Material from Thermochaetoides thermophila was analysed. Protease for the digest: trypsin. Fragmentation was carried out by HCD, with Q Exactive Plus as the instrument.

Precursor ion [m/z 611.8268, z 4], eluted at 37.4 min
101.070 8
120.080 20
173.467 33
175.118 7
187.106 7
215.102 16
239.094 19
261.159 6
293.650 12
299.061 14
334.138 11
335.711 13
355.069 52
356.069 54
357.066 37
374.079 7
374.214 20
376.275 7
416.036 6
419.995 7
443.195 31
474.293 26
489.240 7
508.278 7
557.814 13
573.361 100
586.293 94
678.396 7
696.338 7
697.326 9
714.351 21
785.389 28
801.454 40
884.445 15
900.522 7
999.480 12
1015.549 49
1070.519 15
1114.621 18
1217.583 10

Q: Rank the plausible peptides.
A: [TMT6plex]-MLVPMVDVIFADVAQPDQAR, 99%

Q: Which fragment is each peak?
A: 573.36: b3; 586.29: y5; 1015.55: b7; 801.45: b5; 443.20: internal PMVD; 785.39: y7; 474.29: b2; 714.35: y6; 120.08: imm. F; 374.21: y3; 1114.62: b8; 215.10: internal VD; 1070.52: y10; 999.48: y9; 293.65: y5(2+); 334.14: internal FAD; 1217.58: y11; 697.33: y6-17; 101.07: imm. Q; 187.11: internal VD-28; 696.34: y6-18; 175.12: y1; 489.24: y4; 900.52: b6; 261.16: internal IF

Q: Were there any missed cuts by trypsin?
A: No missed cleavages.

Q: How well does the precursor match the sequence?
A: Error in ppm: -1.0 (calculated m/z 611.8274).

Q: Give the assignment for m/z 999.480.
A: Peak at m/z 999.480, assigned y9: the last 9 residues (DVAQPDQAR), charge 1+.

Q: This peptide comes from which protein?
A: rRNA 2'-O-methyltransferase fibrillarin (CTHT_0067980, G0SGY2, Chaetomium thermophilum), residues 218 to 237.